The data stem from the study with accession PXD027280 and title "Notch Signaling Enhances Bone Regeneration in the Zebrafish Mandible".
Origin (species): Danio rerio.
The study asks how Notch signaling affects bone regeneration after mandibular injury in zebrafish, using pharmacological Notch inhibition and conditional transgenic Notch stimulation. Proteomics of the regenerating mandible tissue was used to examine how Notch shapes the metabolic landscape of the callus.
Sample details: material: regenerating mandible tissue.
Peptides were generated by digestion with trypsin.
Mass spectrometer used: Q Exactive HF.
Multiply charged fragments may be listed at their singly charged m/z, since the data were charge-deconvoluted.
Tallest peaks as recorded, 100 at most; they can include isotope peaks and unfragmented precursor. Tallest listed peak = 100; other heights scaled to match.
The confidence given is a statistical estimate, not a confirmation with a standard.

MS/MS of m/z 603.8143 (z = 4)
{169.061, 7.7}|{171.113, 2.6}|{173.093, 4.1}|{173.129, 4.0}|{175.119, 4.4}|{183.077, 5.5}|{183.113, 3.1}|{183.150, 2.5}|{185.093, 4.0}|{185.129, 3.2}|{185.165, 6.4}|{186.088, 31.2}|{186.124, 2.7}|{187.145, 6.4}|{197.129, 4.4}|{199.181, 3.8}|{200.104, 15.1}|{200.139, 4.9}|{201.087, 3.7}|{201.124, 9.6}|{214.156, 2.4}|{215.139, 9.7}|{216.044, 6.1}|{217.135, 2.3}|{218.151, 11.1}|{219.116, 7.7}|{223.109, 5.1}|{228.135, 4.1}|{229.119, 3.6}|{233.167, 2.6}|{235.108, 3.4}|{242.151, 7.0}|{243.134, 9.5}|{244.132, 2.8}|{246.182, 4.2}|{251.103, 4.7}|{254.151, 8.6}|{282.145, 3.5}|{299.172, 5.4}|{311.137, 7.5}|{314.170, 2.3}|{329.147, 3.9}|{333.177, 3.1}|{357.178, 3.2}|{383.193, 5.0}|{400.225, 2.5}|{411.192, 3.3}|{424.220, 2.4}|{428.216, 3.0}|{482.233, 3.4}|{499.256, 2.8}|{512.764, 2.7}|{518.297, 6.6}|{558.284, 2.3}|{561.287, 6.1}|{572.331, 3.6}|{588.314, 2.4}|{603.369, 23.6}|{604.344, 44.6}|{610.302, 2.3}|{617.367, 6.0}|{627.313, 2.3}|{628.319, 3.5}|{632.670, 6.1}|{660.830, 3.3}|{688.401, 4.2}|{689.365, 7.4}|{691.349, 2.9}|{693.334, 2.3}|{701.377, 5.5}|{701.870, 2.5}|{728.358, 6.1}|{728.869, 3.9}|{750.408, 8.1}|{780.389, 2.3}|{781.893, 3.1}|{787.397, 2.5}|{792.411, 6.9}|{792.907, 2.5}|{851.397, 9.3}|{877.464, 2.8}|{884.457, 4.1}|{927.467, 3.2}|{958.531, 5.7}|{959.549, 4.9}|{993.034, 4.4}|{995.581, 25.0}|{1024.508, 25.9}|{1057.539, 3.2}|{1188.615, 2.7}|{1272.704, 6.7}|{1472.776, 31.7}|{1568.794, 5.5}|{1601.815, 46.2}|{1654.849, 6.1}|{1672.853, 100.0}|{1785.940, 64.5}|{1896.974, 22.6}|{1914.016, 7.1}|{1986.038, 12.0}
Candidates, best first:
1. ANLEAQIAEAEERGELAVK(+57.02)DAK: high
Calculated monoisotopic mass: 2411.2292 Da
Precursor mass error: -0.5 ppm
Share of listed intensity explained: 60%
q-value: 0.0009
Measured neutral mass: 2411.228 Da
Explained peaks:
1672.853: y(15)
1785.940: y(16)
1601.815: y(14)
1472.776: y(13)
186.088: b(2)
1896.974: y(17)-NH3
200.104: AQ internal
218.151: y(2)
215.139: LE-CO internal
201.124: y(2)-NH3
243.134: LE internal
169.061: b(2)-NH3
311.137: EAQ-H2O internal
1914.016: y(17)
242.151: QI internal
792.411: y(14)-H2O^2
1272.704: y(11)
518.297: y(4)
1654.849: y(15)-H2O
617.367: y(5)
183.077: EA-H2O internal
701.377: y(12)^2
299.172: b(3)
200.139: y(2)-H2O
993.034: y(18)^2
688.401: y(6)
884.457: y(16)-H2O^2
173.093: EA-CO internal
228.135: NL internal
329.147: EAQ internal
201.087: EA internal
572.331: y(10)^2
282.145: b(3)-NH3
482.233: b(5)-NH3
411.192: b(4)-NH3
357.178: NLE internal
185.129: IA internal
1057.539: y(19)^2
333.177: y(3)
428.216: b(4)
499.256: b(5)
171.113: AV internal
792.907: y(14)-H2O^2 M+1
214.156: QI-CO internal
314.170: LEA internal
558.284: y(15)^3
627.313: b(6)